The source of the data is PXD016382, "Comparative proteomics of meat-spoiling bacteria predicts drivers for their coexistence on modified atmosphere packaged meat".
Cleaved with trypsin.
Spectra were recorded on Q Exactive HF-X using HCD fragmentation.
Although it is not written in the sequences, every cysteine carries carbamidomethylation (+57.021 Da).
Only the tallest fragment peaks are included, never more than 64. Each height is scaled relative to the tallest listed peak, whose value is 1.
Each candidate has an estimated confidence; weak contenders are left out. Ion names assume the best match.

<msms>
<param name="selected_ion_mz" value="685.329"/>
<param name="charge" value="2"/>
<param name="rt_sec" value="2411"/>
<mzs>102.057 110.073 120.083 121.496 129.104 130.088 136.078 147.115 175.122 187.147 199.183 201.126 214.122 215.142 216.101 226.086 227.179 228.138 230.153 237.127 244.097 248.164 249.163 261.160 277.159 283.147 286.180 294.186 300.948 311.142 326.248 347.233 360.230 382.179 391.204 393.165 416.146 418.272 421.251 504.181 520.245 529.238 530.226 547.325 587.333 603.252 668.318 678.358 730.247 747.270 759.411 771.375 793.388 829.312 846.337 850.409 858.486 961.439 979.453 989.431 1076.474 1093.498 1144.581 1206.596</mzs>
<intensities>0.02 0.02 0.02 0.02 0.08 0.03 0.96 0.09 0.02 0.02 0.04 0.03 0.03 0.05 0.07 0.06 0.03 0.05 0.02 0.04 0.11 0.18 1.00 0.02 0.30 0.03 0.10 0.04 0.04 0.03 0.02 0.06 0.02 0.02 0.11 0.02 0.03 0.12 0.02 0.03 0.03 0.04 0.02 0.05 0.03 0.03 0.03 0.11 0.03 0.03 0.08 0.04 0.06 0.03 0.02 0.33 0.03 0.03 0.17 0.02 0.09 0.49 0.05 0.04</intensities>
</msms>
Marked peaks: 102.06: imm E, 129.10: y1-H2O, 130.09: y1-NH3, 136.08: imm Y, 147.12: y1, 201.13: int(VT), 216.10: int(NE-CO), 226.09: int(NE-H2O), 228.14: int(LN), 230.15: y2-H2O, 244.10: int(NE), 248.16: y2, 249.16: a2, 277.16: b2, 347.23: y3, 391.20: b3, 416.15: int(NEGD), 418.27: y4, 520.25: b4, 678.36: y6, 793.39: y7, 850.41: y8, 961.44: y9-H2O, 979.45: y9, 1076.47: y10-NH3, 1093.50: y10
Potential peptides:
#1 YLNEGDMEAVTK (prob. 0.99)
Modified residues: none | Molecular formula: C58H92N14O22S | Calculated mass: 1368.6231 Da | Bond coverage: 9 of 11 | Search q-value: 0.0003